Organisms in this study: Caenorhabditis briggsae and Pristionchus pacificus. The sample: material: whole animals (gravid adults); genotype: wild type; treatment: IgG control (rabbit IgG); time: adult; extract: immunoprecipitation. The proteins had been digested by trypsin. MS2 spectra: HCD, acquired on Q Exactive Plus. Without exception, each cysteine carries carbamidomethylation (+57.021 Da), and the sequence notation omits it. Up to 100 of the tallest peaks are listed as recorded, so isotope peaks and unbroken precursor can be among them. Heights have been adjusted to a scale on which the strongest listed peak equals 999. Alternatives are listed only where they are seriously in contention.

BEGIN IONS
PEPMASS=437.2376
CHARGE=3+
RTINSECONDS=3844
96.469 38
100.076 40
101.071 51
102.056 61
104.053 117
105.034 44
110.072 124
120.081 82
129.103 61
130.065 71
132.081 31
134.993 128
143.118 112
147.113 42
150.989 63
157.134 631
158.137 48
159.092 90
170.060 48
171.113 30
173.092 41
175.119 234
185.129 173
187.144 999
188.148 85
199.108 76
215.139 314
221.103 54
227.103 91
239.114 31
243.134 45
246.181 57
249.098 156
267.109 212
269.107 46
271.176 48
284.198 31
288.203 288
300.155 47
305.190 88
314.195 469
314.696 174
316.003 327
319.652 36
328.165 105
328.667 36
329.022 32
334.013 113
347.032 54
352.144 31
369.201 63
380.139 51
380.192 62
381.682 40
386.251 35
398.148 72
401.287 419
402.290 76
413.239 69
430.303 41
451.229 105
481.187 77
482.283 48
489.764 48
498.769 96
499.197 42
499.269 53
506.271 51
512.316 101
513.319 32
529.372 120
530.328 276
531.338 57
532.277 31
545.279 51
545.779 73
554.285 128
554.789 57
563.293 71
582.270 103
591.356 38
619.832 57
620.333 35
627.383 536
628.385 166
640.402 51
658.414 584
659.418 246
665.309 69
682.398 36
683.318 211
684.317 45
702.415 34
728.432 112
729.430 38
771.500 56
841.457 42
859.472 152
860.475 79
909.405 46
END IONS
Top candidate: ALEHMTPEILR (very strong, 99%)
Modified residues: none; Calculated monoisotopic mass: 1308.6860 Da; Precursor mass error: +3.8 ppm; Explained intensity: 57%; Backbone bonds with an ion: 10 of 10; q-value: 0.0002
Marked peaks:
175.119 → y1
288.203 → y2
401.287 → y3
530.328 → y4
627.383 → y5
314.195 → y5²⁺
728.432 → y6
859.472 → y7
498.769 → y8²⁺
563.293 → y9²⁺
619.832 → y10²⁺
185.129 → b2
451.229 → b4
582.270 → b5
683.318 → b6
909.405 → b8
271.176 → y2-NH3
512.316 → y4-H2O
305.190 → y5-H2O²⁺
841.457 → y7-H2O
489.764 → y8-H2O²⁺
554.285 → y9-H2O²⁺
665.309 → b6-H2O
381.682 → b7-H2O²⁺
157.134 → a2
171.113 → internal-TP-CO
199.108 → internal-TP
227.103 → internal-PE
239.114 → internal-EH-CO
243.134 → internal-LE
249.098 → internal-EH-H2O
267.109 → internal-EH
269.107 → internal-HM
380.139 → internal-EHM-H2O
380.192 → internal-LEH
398.148 → internal-EHM
499.197 → internal-EHMT
102.056 → imm. E
104.053 → imm. M
110.072 → imm. H
158.137 → a2 iso1
314.696 → y5²⁺ iso1
402.290 → y3 iso1
499.269 → y8²⁺ iso1
513.319 → y4-H2O iso1
554.789 → y9-H2O²⁺ iso1
620.333 → y10²⁺ iso1
628.385 → y5 iso1
684.317 → b6 iso1
729.430 → y6 iso1
860.475 → y7 iso1
Apparently also in the isolation window: TLEVALVK (2+, m/z 436.78): y1 147.113, b2 215.139, y2 246.181, y4 430.303, y5 529.372, y6 658.414, y7 771.500